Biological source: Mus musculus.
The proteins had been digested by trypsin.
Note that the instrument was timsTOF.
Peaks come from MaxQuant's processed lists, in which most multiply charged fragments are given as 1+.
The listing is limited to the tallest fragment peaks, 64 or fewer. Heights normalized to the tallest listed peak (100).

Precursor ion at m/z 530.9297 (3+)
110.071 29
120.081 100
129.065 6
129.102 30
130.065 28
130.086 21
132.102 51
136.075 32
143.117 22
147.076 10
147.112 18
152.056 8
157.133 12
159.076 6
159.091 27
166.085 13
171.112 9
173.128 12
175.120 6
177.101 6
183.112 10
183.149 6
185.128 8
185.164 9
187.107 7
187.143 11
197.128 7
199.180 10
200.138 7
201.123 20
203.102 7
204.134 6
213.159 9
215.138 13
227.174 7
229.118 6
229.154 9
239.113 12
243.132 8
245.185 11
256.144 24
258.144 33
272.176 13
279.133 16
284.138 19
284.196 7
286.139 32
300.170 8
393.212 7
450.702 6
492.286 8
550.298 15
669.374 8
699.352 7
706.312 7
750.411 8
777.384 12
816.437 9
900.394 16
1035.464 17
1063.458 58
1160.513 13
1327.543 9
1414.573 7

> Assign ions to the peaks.
y1 +L (132.102); y2 +I (245.185); b2 +TT (203.102); b7 (900.394); b7++ (450.702); b8 +Y (1063.458); b9 +P (1160.513); y2-H2O (227.174); a8 (1035.464); immonium H (110.071); immonium F (120.081); immonium Y (136.075); immonium W (159.091)

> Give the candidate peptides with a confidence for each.
TTFFHHEYPWIL - 0.99

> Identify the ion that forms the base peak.
The ion immonium F accounts for m/z 120.081: the immonium ion of phenylalanine.